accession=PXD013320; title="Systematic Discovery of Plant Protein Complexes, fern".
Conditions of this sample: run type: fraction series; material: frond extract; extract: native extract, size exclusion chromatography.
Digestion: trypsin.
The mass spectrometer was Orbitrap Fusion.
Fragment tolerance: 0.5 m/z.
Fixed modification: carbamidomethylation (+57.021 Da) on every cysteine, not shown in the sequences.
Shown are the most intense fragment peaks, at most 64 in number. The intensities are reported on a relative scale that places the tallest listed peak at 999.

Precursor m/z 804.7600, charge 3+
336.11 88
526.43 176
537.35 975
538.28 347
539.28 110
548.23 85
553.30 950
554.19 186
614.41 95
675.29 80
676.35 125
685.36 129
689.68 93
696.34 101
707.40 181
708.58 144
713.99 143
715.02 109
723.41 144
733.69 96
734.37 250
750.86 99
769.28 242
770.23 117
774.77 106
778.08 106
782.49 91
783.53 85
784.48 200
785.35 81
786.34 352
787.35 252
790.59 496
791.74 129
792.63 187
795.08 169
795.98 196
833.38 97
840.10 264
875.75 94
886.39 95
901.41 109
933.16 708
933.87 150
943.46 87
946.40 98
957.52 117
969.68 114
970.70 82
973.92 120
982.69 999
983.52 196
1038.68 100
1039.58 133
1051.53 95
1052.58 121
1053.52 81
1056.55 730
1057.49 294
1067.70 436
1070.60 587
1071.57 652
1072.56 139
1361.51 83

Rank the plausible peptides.
- DYGLVDAVIDDGKPGLVAPIGEAK [0.99]

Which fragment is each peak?
b3	336.11
y11++	526.43
b5	548.23
y6	614.41
y14++	676.35
y7	685.36
b7	734.37
y8	784.48
y8 iso1	785.35
y16++	790.59
b8	833.38
y17++	840.10
y18++	875.75
y19++	933.16
b9	946.40
y20++	982.69
y11	1051.53
y22++	1067.70
b13	1361.51